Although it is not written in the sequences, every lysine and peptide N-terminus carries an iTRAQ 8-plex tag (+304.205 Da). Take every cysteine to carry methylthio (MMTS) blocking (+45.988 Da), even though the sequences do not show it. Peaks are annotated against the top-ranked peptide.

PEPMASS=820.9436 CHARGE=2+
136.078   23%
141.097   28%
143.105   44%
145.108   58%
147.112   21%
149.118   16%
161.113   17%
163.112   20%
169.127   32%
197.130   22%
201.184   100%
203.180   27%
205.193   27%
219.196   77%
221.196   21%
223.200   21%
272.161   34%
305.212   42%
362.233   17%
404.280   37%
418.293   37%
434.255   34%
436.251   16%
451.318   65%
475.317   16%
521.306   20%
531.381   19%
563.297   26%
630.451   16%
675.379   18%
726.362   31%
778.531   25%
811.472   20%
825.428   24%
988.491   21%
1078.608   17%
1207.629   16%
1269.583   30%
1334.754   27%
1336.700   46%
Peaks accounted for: 451.32 y1, 1207.63 y7, 434.26 b1, 563.30 b2, 726.36 b3, 825.43 b4, 988.49 b5, 305.21 tag ion
Ranked matches: {"EEYVYMAK": "99%"}
Monoisotopic mass: 1639.8741 Da | Cleavages seen: 6 of 7 | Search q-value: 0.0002 | Precursor neutral mass: 1639.873 Da

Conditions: The study's record names Lupinus albus and Lupinus mutabilis. Conditions of this sample: material: embryonic axes; time: 96 h in vitro culture; medium: Heller medium. The digest was prepared with trypsin. The data come from Q Exactive.